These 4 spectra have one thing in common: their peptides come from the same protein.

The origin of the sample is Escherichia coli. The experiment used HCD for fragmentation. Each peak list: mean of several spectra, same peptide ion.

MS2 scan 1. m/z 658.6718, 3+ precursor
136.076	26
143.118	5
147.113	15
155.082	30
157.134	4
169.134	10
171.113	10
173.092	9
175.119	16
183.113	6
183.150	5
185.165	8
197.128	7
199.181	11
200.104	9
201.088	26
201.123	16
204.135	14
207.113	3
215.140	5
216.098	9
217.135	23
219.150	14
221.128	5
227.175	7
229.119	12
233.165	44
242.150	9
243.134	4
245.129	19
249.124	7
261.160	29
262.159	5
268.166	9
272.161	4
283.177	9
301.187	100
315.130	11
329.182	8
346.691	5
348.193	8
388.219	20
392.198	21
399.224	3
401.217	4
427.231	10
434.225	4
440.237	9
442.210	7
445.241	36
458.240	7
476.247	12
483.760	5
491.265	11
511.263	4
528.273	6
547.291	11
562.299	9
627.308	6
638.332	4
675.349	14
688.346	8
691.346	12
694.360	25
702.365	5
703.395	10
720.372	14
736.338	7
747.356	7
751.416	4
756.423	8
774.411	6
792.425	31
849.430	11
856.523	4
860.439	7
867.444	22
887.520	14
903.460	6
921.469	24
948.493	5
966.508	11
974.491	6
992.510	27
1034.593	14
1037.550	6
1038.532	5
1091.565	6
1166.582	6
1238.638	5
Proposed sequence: FLSQP[Oxidation]FFVAEVFTGSPGK - almost certain, 99%
What each peak is: 147.113 y1 | 204.135 y2 | 233.165 a2 | 261.160 b2 | 262.159 b2 isotope | 283.177 y3-H2O | 301.187 y3 | 329.182 internal LSQ | 348.193 b3 | 388.219 y4 | 399.224 internal VAEV | 427.231 y5-H2O | 445.241 y5 | 458.240 b4-H2O | 476.247 b4 | 528.273 y6-H2O | 675.349 y7-H2O | 774.411 y8-H2O | 792.425 y8 | 903.460 y9-H2O | 921.469 y9 | 974.491 y10-H2O | 992.510 y10 | 1091.565 y11 | 1238.638 y12

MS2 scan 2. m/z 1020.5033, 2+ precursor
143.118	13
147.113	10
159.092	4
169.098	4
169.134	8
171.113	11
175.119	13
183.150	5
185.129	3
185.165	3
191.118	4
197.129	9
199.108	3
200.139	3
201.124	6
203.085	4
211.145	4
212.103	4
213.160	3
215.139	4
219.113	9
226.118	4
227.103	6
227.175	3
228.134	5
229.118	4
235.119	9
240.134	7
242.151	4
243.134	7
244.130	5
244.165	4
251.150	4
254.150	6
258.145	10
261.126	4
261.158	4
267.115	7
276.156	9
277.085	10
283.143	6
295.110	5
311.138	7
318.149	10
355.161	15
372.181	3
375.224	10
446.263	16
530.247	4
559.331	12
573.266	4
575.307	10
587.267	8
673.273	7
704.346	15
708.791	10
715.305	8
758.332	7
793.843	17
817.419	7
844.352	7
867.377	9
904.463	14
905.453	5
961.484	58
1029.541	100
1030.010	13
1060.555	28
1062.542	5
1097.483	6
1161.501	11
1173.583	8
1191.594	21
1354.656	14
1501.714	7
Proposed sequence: LPEQAFYMVGSIEEAVEK - almost certain, 99%
What each peak is: 147.113 y1 | 183.150 a2 | 211.145 b2 | 226.118 internal VGS-H2O | 244.130 internal VGS | 258.145 y2-H2O | 276.156 y2 | 355.161 internal PEQ | 372.181 internal IEE | 375.224 y3 | 446.263 y4 | 573.266 internal PEQAF | 575.307 y5 | 704.346 y6 | 904.463 y8 | 905.453 y8 isotope | 961.484 y9 | 1060.555 y10 | 1173.583 y11-H2O | 1191.594 y11 | 1354.656 y12 | 1501.714 y13

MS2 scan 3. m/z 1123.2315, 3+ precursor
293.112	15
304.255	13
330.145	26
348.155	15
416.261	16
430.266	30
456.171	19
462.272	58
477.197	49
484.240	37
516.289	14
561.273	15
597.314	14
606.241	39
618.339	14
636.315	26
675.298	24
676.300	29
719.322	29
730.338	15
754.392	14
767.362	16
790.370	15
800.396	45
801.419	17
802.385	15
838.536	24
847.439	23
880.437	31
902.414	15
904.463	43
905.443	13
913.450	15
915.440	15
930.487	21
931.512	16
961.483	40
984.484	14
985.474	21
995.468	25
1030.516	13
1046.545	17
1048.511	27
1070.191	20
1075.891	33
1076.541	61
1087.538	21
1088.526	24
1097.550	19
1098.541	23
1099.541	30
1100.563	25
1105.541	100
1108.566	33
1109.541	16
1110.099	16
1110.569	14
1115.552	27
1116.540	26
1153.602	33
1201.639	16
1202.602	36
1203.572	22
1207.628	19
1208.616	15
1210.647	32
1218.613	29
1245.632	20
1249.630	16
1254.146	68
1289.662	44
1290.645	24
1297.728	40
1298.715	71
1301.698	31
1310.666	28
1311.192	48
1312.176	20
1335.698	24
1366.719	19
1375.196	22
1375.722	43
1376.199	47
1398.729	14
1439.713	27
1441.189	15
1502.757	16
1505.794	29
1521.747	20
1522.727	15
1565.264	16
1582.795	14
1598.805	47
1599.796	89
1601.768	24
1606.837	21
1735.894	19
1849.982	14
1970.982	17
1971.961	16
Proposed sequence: AAPSYEELSNSQELLETGIKVIDLMC[Propionamide]PFAK - almost certain, 99%
What each peak is: 330.145 internal NSQ | 348.155 internal PSY | 462.272 y4 | 477.197 internal PSYE | 606.241 internal PSYEE | 636.315 y5 | 719.322 internal PSYEEL | 767.362 y6 | 880.437 y7 | 995.468 y8 | 1099.541 y29^3 | 1108.566 y9 | 1110.099 y19^2 | 1153.602 y20^2 | 1201.639 y21-H2O^2 | 1207.628 y10 | 1208.616 y10 isotope | 1210.647 y21^2 | 1245.632 y22-NH3^2 | 1254.146 y22^2 | 1301.698 y23-H2O^2 | 1310.666 y23^2 | 1335.698 y11 | 1366.719 b25^2 | 1375.196 y24^2 | 1439.713 y25^2 | 1505.794 y13 | 1606.837 y14 | 1735.894 y15

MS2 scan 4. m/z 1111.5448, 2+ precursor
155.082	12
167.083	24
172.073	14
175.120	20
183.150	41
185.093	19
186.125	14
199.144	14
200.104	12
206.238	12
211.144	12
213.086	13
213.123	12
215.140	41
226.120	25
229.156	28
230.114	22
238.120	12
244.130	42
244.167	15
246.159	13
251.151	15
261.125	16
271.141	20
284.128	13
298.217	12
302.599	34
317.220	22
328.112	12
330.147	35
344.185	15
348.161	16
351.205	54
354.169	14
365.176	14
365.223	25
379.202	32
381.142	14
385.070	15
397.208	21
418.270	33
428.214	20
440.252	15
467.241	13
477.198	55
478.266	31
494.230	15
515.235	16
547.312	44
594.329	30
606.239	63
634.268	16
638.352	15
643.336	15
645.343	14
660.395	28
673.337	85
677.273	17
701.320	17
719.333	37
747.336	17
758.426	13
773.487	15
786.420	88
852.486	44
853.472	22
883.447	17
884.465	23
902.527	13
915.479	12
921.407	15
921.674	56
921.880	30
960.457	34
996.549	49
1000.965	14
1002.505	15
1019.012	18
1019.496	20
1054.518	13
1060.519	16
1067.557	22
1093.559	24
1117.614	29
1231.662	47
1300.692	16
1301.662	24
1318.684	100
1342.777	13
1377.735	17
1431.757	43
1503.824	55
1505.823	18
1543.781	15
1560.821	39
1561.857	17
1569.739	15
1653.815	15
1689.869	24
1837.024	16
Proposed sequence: AAPSY[Carbamyl]EELSNSQELLETGIK - almost certain, 99%
What each peak is: 317.220 y3 | 330.147 internal NSQ | 344.185 internal LET | 418.270 y4 | 515.235 b5-H2O | 547.312 y5 | 660.395 y6 | 773.487 y7 | 902.527 y8 | 1117.614 y10 | 1231.662 y11 | 1300.692 y12-H2O | 1301.662 y12-NH3 | 1318.684 y12 | 1431.757 y13 | 1543.781 y14-NH3 | 1560.821 y14 | 1689.869 y15

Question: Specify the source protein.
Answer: ATP synthase subunit beta (atpD, P0ABB4).

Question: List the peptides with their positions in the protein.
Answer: AAPSYEELSNSQELLETGIK (113-132), AAPSYEELSNSQELLETGIKVIDLMCPFAK (113-142), FLSQPFFVAEVFTGSPGK (400-417), LPEQAFYMVGSIEEAVEK (439-456).

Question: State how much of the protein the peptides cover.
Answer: Together they cover 66 out of 460 residues (14%).